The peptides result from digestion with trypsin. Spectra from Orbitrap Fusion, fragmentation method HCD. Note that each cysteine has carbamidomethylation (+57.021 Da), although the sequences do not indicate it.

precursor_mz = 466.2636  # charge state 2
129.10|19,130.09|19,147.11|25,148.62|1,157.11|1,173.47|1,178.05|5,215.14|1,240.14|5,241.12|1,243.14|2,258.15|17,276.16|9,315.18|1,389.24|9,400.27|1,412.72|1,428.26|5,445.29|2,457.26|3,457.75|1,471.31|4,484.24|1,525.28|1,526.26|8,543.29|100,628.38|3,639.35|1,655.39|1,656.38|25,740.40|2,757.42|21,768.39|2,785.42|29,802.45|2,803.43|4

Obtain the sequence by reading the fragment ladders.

With a charge of 2+, the precursor at m/z 466.2636 amounts to 930.513 Da as a neutral molecule.

The y ladder begins at 19.018 (water plus a proton) and is read from the C-terminus:
y1 147.11: +128.09 = K
y2 276.16: +129.05 = E
y3 389.24: +113.08 = L/I
MH+ exceeds the last y ion by 542.28, corresponding to residues left unassigned

Start at 1.007 (a proton) and follow the b series from the N-terminus:
b ion 315.18: +314.17 = a gap that could be K + W
b ion 428.26: +113.08 = L/I
b ion 543.29: +115.03 = D
b ion 656.38: +113.09 = L/I
b ion 785.42: +129.04 = E
Final b -> MH+ less water: 128.09 = K

Result: (314.17 Da)LDLEK, incomplete where a mass is shown. Any L could be I.

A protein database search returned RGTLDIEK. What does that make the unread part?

314.17: RGT, 314.170 by calculation
The whole peptide comes to 930.513 Da, against 930.513 measured.

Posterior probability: 0.99
Ions assigned: 147.11 y1, 276.16 y2, 389.24 y3, 315.18 b3, 428.26 b4, 543.29 b5, 656.38 b6, 785.42 b7, 129.10 y1-18, 130.09 y1-17, 258.15 y2-18, 525.28 b5-18, 526.26 b5-17, 639.35 b6-17, 768.39 b7-17, 400.27 a4, 628.38 a6, 757.42 a7, 457.26 precursor-18^2+, 457.75 precursor-17^2+, 215.14 TL internal, 243.14 IE internal